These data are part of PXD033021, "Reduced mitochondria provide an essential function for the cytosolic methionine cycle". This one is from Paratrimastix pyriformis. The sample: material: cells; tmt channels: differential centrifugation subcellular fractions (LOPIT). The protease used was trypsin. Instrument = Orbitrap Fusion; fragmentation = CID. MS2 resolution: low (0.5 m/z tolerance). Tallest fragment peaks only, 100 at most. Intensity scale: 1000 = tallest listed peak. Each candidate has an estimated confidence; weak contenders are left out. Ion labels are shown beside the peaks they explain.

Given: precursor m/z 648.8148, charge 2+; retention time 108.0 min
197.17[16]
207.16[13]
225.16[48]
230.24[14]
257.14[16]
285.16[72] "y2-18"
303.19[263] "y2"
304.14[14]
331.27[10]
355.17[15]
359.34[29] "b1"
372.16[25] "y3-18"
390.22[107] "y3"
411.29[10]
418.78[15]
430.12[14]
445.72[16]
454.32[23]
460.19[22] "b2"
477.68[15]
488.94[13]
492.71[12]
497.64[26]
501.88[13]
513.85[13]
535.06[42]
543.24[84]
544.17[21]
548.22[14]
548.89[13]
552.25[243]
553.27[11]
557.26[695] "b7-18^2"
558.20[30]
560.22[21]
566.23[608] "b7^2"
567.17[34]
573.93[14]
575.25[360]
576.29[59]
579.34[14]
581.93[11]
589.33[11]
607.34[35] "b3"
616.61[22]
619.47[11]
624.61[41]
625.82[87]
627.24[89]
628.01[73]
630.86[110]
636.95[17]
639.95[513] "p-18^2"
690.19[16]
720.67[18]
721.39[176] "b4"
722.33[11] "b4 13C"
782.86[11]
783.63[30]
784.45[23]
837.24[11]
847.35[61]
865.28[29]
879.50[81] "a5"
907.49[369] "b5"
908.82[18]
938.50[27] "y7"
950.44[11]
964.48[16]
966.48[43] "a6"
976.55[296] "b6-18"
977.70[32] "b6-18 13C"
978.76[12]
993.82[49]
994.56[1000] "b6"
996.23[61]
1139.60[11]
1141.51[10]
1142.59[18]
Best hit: (+229.16)-ETFNWSHF
Confidence: firm, 99%
Modified residues: a TMT 6/10/11-plex tag on the N-terminus | Formula: C59[13C]4H82N13[15N]O16 | Calculated monoisotopic mass: 1295.6138 Da | Precursor mass error: +1.0 ppm | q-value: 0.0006 | Cleavage: one end was not made by the enzyme